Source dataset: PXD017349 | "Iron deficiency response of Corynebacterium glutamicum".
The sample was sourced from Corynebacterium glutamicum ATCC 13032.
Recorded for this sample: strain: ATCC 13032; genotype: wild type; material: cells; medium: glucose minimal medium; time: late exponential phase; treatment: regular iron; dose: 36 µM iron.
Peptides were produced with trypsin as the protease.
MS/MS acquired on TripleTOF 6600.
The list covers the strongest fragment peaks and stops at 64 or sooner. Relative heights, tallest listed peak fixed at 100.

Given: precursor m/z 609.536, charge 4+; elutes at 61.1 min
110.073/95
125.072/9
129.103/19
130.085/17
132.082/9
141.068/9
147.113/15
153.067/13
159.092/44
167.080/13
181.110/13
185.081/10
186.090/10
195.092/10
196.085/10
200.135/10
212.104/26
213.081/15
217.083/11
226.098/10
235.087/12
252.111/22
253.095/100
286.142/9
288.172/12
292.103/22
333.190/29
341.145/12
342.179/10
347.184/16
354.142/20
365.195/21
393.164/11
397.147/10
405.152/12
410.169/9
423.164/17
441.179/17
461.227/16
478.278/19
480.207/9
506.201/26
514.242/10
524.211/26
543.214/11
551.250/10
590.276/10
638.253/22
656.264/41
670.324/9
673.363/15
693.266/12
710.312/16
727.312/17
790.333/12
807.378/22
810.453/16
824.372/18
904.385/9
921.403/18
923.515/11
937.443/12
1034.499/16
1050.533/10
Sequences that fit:
* HDTSTNANDPNESELHNLLWK 90%
Modified residues: none
Molecular formula: C103H155N31O38
Monoisotopic mass: 2434.1149 Da
Explained intensity: 53%
Backbone bonds with an ion: 8 of 20
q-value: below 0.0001
From protein: 3-oxoacyl-(Acyl-carrier-protein) synthase (Cgl0836, Q8NS46)
Neutral mass: 2434.115 Da
Fragment annotation: b2+ (253.095), Imm-H (110.073), Imm-W (159.092), b6+ (656.264), y2+ (333.190), int(PN) (212.104), b5-H2O+ (524.211), int(HN) (252.111), b6-H2O+ (638.253), int(LHN) (365.195), b3+ (354.142), y1-H2O+ (129.103), int(LHNL) (478.278), b4-H2O+ (423.164), y1-NH3+ (130.085), b7+ (727.312), b4+ (441.179), y6+ (810.453), y1+ (147.113), int(PNE) (341.145), int(DT) (217.083)